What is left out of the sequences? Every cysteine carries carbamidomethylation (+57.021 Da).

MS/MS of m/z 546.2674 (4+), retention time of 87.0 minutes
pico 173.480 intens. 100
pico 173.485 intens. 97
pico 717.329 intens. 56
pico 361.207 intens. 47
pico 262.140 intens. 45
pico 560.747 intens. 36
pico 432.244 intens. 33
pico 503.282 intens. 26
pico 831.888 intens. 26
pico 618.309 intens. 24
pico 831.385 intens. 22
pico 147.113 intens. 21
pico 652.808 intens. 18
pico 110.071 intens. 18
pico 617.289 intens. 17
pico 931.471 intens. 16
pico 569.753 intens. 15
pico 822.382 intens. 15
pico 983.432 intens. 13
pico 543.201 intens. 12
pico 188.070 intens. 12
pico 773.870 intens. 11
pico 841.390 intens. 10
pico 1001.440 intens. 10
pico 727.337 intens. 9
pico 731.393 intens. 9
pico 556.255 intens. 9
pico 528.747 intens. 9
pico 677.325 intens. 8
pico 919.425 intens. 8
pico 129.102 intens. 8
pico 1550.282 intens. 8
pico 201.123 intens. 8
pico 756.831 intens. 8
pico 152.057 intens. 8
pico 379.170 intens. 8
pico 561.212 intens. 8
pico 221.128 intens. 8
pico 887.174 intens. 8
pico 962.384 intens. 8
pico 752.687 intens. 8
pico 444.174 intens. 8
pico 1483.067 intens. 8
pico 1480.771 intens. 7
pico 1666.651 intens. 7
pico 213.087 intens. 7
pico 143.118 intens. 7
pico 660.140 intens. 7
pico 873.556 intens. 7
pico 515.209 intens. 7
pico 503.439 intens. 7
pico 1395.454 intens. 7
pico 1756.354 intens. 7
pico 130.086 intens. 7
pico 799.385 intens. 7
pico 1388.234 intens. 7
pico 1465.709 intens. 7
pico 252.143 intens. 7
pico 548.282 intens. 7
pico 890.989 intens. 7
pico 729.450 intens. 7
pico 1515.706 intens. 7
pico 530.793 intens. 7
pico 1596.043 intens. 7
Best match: EM(+15.99)FHLTPEHIAELDAAVDK
Confidence in the match: confident, 99%
Modifications: oxidation on M2
Elemental formula: C96H148N24O32S
Error: -0.3 ppm
Explained intensity: 53%
Backbone bonds with an ion: 11 of 18
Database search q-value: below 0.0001
Annotated peaks: immonium H = 110.071; y_1-H2O = 129.102; y_1-NH3 = 130.086; y_1 = 147.113; b_2-CH4SO = 213.087; y_5++ = 252.143; y_2 = 262.140; y_3 = 361.207; b_6-H2O++ = 379.170; y_4 = 432.244; y_5 = 503.282; b_4-H2O = 543.201; internal-PEHIA = 548.282; b_9-H2O++ = 560.747; b_4 = 561.212; b_9++ = 569.753; b_10-H2O++ = 617.289; y_6 = 618.309; b_11-H2O++ = 652.808; internal-PEHIAE = 677.325; b_12-H2O++ = 717.329; y_7 = 731.393; b_13-H2O++ = 773.870; b_14-H2O++ = 831.385; b_14-H2O++ iso1 = 831.888; y_9 = 931.471; b_8-H2O = 983.432; b_8 = 1001.440

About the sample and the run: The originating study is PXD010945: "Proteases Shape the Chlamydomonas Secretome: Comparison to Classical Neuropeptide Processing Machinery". The specimen is from Chlamydomonas reinhardtii. Conditions of this sample: material: soluble secretome of mating gametes; extract: SDS-PAGE gel slice, tryptic digest. Digestion was done with trypsin. Spectra were acquired by HCD fragmentation; the instrument was Orbitrap Fusion.